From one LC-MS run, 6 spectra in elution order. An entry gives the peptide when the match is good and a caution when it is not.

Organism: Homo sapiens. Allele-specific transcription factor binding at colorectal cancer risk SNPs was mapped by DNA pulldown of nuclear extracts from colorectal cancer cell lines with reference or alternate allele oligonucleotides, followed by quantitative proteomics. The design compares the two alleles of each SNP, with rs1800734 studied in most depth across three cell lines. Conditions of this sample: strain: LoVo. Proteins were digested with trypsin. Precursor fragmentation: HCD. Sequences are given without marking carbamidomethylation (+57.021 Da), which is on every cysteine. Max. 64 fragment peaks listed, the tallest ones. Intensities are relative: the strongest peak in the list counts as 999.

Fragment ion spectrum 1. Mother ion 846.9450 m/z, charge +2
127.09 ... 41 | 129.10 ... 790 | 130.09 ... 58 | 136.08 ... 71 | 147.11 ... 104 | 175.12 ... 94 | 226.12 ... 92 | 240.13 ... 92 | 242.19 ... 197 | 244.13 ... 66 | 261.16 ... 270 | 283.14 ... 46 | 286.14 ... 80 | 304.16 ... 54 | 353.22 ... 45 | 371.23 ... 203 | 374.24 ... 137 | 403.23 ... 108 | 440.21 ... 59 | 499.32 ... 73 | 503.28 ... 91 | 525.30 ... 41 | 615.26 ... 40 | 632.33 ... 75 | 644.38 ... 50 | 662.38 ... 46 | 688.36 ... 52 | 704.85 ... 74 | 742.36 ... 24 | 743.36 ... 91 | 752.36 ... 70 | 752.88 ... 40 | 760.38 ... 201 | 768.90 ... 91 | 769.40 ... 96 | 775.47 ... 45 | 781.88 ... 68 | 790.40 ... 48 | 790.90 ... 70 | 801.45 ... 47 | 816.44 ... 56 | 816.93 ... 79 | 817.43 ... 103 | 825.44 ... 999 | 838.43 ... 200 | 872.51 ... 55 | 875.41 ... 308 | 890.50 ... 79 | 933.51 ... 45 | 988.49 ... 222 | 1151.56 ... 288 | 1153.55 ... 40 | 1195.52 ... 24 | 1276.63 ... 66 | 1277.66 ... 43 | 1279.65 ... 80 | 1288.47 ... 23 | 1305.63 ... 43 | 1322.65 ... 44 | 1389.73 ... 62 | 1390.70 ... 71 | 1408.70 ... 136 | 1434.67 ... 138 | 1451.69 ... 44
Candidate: (+43.01)-IKEKYIDQEELNK
Estimated confidence: 90%
Next best: IKEK(+43.01)YIDQEELNK 5%
The site of the modification is ambiguous.
Stretches of unproven order: none
Peaks accounted for (first sequence): 147.11 [y1]; 261.16 [y2]; 374.24 [y3]; 503.28 [y4]; 632.33 [y5]; 760.38 [y6]; 875.41 [y7]; 988.49 [y8]; 1151.56 [y9]; 1279.65 [y10]; 1408.70 [y11]; 704.85 [y11²⁺]; 768.90 [y12²⁺]; 933.51 [b7]; 130.09 [y1-NH3]; 244.13 [y2-NH3]; 743.36 [y6-NH3]; 525.30 [b4-NH3]; 688.36 [b5-NH3]; 801.45 [b6-NH3]; 129.10 [a1]; 838.43 [parent-NH3²⁺]; 136.08 [imm. Y]; 769.40 [y12²⁺ isotope]

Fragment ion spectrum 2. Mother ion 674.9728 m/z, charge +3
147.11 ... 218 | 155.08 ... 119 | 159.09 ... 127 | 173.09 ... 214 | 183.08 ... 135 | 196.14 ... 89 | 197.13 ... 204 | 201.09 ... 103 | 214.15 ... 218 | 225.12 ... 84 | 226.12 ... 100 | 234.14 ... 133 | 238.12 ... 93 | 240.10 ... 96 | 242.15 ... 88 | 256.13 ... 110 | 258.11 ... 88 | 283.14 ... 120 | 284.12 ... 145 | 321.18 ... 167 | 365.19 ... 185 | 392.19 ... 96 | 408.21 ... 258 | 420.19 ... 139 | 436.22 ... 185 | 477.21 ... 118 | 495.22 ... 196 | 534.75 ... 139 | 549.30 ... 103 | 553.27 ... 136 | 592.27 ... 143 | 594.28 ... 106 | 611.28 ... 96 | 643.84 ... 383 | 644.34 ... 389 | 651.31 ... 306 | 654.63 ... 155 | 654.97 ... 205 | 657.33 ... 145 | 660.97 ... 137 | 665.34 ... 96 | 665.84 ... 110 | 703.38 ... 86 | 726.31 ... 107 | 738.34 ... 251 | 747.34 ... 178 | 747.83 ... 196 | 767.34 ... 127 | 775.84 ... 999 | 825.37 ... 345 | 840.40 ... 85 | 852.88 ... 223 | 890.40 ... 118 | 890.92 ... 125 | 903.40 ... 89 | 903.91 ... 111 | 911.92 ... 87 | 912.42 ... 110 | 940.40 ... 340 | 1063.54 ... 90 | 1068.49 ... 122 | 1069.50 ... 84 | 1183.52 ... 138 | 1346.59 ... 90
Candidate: EATK(+43.01)GFYDKDSSGWSSSK
Estimated confidence: 60%
Next best: (+43.01)-EATKGFYDKDSSGWSSSK 40%
The site of the modification is ambiguous.
Peaks accounted for (first sequence): 147.11 [y1]; 234.14 [y2]; 321.18 [y3]; 408.21 [y4]; 594.28 [y5]; 651.31 [y6]; 738.34 [y7]; 825.37 [y8]; 940.40 [y9]; 1068.49 [y10]; 534.75 [y10²⁺]; 1183.52 [y11]; 592.27 [y11²⁺]; 1346.59 [y12]; 747.34 [y13²⁺]; 775.84 [y14²⁺]; 911.92 [y16²⁺]; 201.09 [b2]; 852.88 [y15-NH3²⁺]; 903.40 [y16-NH3²⁺]; 183.08 [b2-H2O]; 284.12 [b3-H2O]; 173.09 [a2]; 159.09 [imm. W]; 912.42 [y16²⁺ isotope]

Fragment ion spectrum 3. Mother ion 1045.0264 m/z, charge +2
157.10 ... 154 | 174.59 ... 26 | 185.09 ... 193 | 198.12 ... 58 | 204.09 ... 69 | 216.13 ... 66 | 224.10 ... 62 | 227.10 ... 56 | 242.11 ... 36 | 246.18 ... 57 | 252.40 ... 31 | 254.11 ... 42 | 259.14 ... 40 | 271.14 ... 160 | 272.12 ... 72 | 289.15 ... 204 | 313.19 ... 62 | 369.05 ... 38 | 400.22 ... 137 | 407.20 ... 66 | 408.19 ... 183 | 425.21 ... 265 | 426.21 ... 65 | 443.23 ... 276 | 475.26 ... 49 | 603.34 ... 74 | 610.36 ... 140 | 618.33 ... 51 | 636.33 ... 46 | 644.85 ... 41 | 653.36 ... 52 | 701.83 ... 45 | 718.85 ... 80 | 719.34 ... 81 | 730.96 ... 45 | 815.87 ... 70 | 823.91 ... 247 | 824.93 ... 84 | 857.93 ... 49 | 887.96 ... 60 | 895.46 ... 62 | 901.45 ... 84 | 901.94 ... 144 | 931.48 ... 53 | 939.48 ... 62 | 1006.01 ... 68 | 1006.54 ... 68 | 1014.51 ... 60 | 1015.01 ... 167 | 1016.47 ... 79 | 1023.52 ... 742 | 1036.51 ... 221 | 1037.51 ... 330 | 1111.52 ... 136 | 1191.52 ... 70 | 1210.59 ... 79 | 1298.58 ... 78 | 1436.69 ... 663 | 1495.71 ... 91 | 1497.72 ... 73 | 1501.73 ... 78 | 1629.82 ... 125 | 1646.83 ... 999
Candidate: (+43.01)-SPSKPLPEVTDEYKNDVK
Estimated confidence: 98%
Next best: none found
Stretches of unproven order: S1-P2, P5-L6, P7-E8, T10-D11, E12-Y13, N15-D16, V17-K18
Peaks accounted for: 246.18 [y2]; 475.26 [y4]; 603.34 [y5]; 895.46 [y7]; 1111.52 [y9]; 1210.59 [y10]; 1436.69 [y12]; 718.85 [y12²⁺]; 1646.83 [y14]; 823.91 [y14²⁺]; 887.96 [y15²⁺]; 931.48 [y16²⁺]; 443.23 [b4]; 653.36 [b6]; 1629.82 [y14-NH3]; 425.21 [b4-H2O]; 636.33 [b6-NH3]; 1036.51 [parent-NH3²⁺]; 157.10 [internal PS-CO]; 185.09 [internal PS]; 198.12 [internal SK-H2O]; 216.13 [internal SK]; 227.10 [internal PE]; 313.19 [internal PSK]

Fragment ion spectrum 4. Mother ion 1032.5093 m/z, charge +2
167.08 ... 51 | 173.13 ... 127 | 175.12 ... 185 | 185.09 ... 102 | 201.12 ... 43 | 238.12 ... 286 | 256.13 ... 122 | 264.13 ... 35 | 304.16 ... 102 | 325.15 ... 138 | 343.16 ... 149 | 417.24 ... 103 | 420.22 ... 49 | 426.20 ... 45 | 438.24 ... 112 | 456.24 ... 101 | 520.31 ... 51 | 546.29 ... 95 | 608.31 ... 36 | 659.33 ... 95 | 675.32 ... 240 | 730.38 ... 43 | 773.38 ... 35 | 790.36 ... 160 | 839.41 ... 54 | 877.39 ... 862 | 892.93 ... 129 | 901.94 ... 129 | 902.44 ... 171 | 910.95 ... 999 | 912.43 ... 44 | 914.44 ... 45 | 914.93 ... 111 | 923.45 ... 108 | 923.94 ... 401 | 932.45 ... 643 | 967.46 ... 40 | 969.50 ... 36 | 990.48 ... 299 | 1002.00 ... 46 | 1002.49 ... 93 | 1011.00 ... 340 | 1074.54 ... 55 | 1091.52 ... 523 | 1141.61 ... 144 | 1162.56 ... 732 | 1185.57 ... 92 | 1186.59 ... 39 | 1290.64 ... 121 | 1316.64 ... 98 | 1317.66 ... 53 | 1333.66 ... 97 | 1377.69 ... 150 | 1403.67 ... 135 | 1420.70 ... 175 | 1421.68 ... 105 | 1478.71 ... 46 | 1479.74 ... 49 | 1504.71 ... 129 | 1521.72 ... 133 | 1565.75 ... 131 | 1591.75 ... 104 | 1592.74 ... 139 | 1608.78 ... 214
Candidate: SLPSASTSK(+43.01)ATISDEEIER
Estimated confidence: 99%
Next best: none found
Stretches of unproven order: S1-L2, P3-A5
Peaks accounted for: 175.12 [y1]; 304.16 [y2]; 417.24 [y3]; 546.29 [y4]; 675.32 [y5]; 790.36 [y6]; 877.39 [y7]; 990.48 [y8]; 1091.52 [y9]; 1162.56 [y10]; 1333.66 [y11]; 1420.70 [y12]; 1521.72 [y13]; 1608.78 [y14]; 932.45 [y17²⁺]; 201.12 [b2]; 456.24 [b5]; 1074.54 [b11]; 1316.64 [y11-NH3]; 1403.67 [y12-NH3]; 1504.71 [y13-NH3]; 1591.75 [y14-NH3]; 923.45 [y17-H2O²⁺]; 923.94 [y17-NH3²⁺]; 438.24 [b5-H2O]; 173.13 [a2]; 167.08 [internal PS-H2O]; 185.09 [internal PS]; 238.12 [internal PSA-H2O]; 256.13 [internal PSA]; 343.16 [internal PSAS]; 1592.74 [y14-NH3 isotope]

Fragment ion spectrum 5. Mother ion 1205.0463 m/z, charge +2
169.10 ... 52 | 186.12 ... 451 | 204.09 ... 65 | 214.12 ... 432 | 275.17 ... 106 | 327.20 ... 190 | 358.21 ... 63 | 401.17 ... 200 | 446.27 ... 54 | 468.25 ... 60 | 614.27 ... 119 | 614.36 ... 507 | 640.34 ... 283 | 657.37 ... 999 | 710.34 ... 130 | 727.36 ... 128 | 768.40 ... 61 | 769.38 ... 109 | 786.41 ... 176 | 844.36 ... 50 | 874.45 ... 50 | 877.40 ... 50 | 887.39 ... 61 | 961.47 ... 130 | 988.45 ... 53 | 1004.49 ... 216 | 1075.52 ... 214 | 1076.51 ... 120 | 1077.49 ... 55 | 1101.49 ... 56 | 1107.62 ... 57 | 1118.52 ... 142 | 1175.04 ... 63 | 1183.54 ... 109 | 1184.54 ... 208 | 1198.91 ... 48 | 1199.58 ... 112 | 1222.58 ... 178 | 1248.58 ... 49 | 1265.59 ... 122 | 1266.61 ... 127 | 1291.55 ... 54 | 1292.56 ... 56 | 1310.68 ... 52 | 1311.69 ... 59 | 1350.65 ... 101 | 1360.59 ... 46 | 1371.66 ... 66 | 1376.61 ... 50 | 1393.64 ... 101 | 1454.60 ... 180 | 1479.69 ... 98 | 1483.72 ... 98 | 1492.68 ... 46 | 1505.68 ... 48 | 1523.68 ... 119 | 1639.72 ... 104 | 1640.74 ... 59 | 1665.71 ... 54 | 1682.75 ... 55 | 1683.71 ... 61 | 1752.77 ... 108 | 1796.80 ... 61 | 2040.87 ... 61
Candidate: NVIDGDLCEQFNSMEPNK(+43.01)QK
Estimated confidence: 99%
Next best: none found
Stretches of unproven order: N1-V2, D4-D6, S13-M14, P16-N17, Q19-K20
Peaks accounted for: 275.17 [y2]; 446.27 [y3]; 657.37 [y5]; 786.41 [y6]; 1004.49 [y8]; 1118.52 [y9]; 1265.59 [y10]; 1393.64 [y11]; 214.12 [b2]; 327.20 [b3]; 614.27 [b6]; 727.36 [b7]; 887.39 [b8]; 1291.55 [b11]; 640.34 [y5-NH3]; 768.40 [y6-H2O]; 769.38 [y6-NH3]; 1101.49 [y9-NH3]; 1248.58 [y10-NH3]; 1376.61 [y11-NH3]; 1505.68 [y12-NH3]; 1665.71 [y13-NH3]; 710.34 [b7-NH3]; 186.12 [a2]; 401.17 [internal IDGD]; 1266.61 [y10 isotope]

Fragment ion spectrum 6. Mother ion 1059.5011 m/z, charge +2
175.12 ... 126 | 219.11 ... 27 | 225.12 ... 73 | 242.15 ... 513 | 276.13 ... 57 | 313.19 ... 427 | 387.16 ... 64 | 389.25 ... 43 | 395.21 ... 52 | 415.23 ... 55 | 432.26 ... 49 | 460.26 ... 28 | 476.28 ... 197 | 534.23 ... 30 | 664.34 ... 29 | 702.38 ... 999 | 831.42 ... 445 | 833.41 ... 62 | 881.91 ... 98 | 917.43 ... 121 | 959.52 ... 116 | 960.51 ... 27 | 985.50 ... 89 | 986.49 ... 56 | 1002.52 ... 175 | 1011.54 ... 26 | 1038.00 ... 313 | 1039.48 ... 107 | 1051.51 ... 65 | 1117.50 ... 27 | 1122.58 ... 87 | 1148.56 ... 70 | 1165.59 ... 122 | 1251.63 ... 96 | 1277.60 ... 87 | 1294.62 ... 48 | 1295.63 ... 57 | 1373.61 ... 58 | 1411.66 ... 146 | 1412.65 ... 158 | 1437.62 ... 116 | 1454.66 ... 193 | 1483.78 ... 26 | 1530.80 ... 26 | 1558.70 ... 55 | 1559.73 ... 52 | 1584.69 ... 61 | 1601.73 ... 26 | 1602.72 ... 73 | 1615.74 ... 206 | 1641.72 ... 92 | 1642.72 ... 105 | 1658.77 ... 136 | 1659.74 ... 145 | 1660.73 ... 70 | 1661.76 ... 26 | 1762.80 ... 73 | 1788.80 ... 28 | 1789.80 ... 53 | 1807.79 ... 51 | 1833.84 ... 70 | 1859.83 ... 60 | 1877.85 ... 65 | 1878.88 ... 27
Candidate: LQAFGFCEYK(+43.01)EPESTLR
Estimated confidence: 99%
Next best: none found
Stretches of unproven order: L1-Q2, P12-E13, T15-L16
Peaks accounted for: 175.12 [y1]; 389.25 [y3]; 476.28 [y4]; 702.38 [y6]; 831.42 [y7]; 1002.52 [y8]; 1165.59 [y9]; 1294.62 [y10]; 1454.66 [y11]; 1601.73 [y12]; 1658.77 [y13]; 242.15 [b2]; 313.19 [b3]; 460.26 [b4]; 664.34 [b6]; 1642.72 [b13]; 985.50 [y8-NH3]; 1148.56 [y9-NH3]; 1277.60 [y10-NH3]; 1437.62 [y11-NH3]; 1584.69 [y12-NH3]; 1641.72 [y13-NH3]; 1788.80 [y14-NH3]; 1859.83 [y15-NH3]; 225.12 [b2-NH3]; 432.26 [a4]; 219.11 [internal AF]; 276.13 [internal AFG]; 1295.63 [y10 isotope]; 1789.80 [y14-NH3 isotope]